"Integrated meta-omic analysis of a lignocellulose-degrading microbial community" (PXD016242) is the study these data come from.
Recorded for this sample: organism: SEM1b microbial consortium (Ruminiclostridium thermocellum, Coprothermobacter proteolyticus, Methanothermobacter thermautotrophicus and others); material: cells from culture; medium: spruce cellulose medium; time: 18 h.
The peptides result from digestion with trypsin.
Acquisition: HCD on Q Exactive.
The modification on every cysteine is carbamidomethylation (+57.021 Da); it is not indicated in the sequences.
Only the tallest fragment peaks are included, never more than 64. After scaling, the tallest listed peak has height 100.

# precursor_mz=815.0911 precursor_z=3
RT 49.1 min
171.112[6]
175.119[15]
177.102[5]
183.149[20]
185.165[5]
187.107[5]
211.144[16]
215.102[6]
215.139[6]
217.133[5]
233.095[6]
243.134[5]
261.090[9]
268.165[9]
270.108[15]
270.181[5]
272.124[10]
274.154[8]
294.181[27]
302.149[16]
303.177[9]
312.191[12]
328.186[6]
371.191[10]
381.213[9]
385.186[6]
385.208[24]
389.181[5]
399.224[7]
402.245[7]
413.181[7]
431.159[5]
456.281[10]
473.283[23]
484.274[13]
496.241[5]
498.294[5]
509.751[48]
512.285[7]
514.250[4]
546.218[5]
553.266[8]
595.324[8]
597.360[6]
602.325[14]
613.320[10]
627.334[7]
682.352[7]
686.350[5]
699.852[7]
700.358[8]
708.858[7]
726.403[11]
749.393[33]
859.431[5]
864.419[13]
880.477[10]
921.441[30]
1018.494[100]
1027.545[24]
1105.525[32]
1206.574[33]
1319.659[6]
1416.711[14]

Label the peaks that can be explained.
y_1 at 175.119, y_2 at 303.177, y_3 at 402.245, y_4 at 473.283, y_5 at 602.325, y_6 at 749.393, y_7 at 864.419, y_8 at 921.441, y_9 at 1018.494, y_9++ at 509.751, y_10 at 1105.525, y_10++ at 553.266, y_11 at 1206.574, y_12 at 1319.659, y_13 at 1416.711, y_13++ at 708.858, y_16++ at 859.431, b_2 at 171.112, b_3 at 270.181, b_4 at 385.208, b_5 at 484.274, b_6 at 597.360, b_7 at 726.403, b_9 at 880.477, b_10 at 1027.545, y_13-H2O++ at 699.852, a_5 at 456.281, int PL-CO at 183.149, int VD-CO at 187.107, int PL at 211.144, int VD at 215.102, int LT at 215.139, int IE at 243.134, int PGD at 270.108, int GVD at 272.124, int PLT-H2O at 294.181, int PGF at 302.149, int PLT at 312.191, int DVI at 328.186, int GVDV at 371.191, int PLTS at 399.224, int PGFPL at 512.285, int PGDFE at 546.218, y_13-H2O++ isotope at 700.358

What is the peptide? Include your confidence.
{"LGVDVIEPGFPLTSPGDFEAVQR": "firm"}

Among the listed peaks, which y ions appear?
y1, y2, y3, y4, y5, y6, y7, y8, y9, y10, y11, y12, y13 and y16.

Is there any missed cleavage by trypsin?
The peptide contains none.

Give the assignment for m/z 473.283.
The peak at m/z 473.283 comes from y_4, that is, the last 4 residues (AVQR), charge 1+.

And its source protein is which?
2-isopropylmalate synthase (leuA, A3DF94, Acetivibrio thermocellus), residues 37 to 59.